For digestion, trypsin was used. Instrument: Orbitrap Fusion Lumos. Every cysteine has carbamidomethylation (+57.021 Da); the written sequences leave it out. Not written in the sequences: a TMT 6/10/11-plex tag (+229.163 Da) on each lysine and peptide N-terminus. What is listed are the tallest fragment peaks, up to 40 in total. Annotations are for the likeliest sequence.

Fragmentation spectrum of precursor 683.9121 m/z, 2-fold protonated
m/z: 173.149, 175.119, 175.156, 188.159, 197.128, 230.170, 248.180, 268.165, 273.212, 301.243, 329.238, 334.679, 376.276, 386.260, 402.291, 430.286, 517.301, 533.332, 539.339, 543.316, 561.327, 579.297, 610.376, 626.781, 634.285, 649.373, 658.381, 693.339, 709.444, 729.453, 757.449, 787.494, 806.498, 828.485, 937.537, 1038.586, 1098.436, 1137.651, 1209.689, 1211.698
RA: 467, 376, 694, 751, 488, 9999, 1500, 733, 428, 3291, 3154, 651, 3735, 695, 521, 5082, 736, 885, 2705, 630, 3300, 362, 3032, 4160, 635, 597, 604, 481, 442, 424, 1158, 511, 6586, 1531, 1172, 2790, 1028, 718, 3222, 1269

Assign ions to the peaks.
m/z 197.128: internal PV
m/z 230.170: cleaved tag
m/z 268.165: internal PVA
m/z 301.243: a1
m/z 329.238: b1
m/z 376.276: y1
m/z 402.291: a2
m/z 430.286: b2
m/z 533.332: a3
m/z 539.339: y2
m/z 543.316: b3-H2O
m/z 561.327: b3
m/z 610.376: y3
m/z 658.381: b4
m/z 709.444: y4
m/z 729.453: a5
m/z 757.449: b5
m/z 806.498: y5
m/z 828.485: b6
m/z 937.537: y6
m/z 1038.586: y7

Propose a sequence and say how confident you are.
- VTMPVAYK | 99%

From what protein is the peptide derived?
Protein-glutamine gamma-glutamyltransferase K (Tgm1, Q9JLF6), residues 645 to 652.

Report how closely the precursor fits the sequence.
The calculated m/z equals 683.9121; accordingly, the error equals 0.0 ppm.